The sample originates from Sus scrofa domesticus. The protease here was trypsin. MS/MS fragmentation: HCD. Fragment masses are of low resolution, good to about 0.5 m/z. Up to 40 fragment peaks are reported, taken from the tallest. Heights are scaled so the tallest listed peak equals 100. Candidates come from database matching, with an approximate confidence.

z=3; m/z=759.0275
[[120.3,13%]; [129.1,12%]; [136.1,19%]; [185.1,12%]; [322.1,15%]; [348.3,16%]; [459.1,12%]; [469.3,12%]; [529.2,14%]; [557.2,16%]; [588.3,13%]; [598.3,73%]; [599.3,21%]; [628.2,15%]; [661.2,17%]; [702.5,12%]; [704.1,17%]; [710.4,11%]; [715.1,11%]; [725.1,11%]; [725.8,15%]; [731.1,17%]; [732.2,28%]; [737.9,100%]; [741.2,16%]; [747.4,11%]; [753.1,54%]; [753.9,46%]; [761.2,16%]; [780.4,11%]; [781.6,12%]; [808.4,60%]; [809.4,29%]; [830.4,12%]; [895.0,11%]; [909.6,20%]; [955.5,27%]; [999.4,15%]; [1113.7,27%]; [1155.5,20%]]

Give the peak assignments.
322.1 y2 +RM[Oxidation] | 459.1 y3 +H | 588.3 y4 +E | 999.4 y7 +C[Carbamidomethyl]NH | 661.2 y10^2 +TGY | 598.3 b6 | 348.3 b7^2 +P | 808.4 b8 +L | 955.5 b9 +F | 529.2 b10^2 +T | 1113.7 b11 +G | 557.2 b11^2 | 704.1 b18^3 | 830.4 y13-18^2 | 895.0 y14-18^2 | 129.1 a1 | 780.4 a8 | 469.3 b9-18^2 or b5 | 753.1 parent-18^3 | 136.1 immonium Y | 599.3 b6+i | 809.4 b8+i

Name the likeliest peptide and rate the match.
* RGIAAEPLFTGYC[Carbamidomethyl]NHEHRM[Oxidation] [firm]

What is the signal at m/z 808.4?
The annotation at m/z 808.4 is b8, which stands for the first 8 residues (RGIAAEPL), charge 1+.